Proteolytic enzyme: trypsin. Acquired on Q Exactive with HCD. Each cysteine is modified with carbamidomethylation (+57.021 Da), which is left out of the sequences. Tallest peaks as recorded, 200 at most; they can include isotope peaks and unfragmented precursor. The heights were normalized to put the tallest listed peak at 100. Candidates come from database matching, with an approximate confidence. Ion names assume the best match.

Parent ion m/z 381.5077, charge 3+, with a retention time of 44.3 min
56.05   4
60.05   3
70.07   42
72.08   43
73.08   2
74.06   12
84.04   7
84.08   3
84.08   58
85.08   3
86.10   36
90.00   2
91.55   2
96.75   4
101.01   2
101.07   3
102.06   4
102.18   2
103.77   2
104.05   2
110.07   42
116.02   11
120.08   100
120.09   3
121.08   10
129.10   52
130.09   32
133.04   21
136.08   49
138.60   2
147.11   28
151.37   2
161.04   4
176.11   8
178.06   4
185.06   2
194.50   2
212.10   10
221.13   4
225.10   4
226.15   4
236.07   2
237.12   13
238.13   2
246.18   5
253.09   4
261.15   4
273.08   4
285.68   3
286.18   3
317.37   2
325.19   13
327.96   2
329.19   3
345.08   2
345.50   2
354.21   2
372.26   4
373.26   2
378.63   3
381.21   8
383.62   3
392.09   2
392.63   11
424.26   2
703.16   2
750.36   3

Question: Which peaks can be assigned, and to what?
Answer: y1+ (147.11), y1++ (74.06), y2+ (246.18), y5++ (285.68), y6++ (354.21), b6++ (392.63), y1-H2O+ (129.10), y1-NH3+ (130.09), b6-H2O++ (383.62), a1+ (133.04), int PNI (325.19), int PNIV (424.26), imm P (70.07), imm V (72.08), imm K-NH3 (84.08), imm L/I (86.10), imm H (110.07), imm V iso1 (73.08), imm K-NH3 iso1 (85.08)

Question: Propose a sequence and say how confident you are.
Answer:
1) CCDHPNIVK	0.98

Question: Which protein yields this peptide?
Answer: non-specific serine/threonine protein kinase (TRIADDRAFT_56817, B3RWN3, Trichoplax adhaerens), residues 69 to 77.